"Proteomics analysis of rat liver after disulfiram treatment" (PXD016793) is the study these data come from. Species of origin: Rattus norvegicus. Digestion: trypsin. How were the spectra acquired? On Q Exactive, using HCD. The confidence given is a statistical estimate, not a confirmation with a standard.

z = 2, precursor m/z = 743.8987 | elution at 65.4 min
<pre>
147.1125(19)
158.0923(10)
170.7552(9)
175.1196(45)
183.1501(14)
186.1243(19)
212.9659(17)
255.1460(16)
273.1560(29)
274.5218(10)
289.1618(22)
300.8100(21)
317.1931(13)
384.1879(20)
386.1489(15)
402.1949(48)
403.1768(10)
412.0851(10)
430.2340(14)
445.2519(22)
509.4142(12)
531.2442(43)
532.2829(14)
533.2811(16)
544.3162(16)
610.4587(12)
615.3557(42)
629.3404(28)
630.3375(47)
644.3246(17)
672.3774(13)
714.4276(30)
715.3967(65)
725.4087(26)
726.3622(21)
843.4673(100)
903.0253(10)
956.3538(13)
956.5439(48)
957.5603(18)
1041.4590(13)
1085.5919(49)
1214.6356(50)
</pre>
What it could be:
#1 SGKEEIEVAVQAAR	very strong, 99%
Modifications: none
Calculated mass: 1485.7787 Da
Precursor error: +2.8 ppm
Share of listed intensity explained: 57%
Bonds covered: 10 of 13
Specificity: one end was not made by the enzyme
Fragment annotation:
* 158.0923 = y_1-NH3
* 175.1196 = y_1
* 186.1243 = GK internal
* 255.1460 = b_3-H2O
* 273.1560 = b_3
* 317.1931 = y_3
* 384.1879 = b_4-H2O
* 402.1949 = b_4
* 445.2519 = y_4
* 531.2442 = b_5
* 544.3162 = y_5
* 615.3557 = y_6
* 644.3246 = b_6
* 714.4276 = y_7
* 843.4673 = y_8
* 956.5439 = y_9
* 1085.5919 = y_10
* 1214.6356 = y_11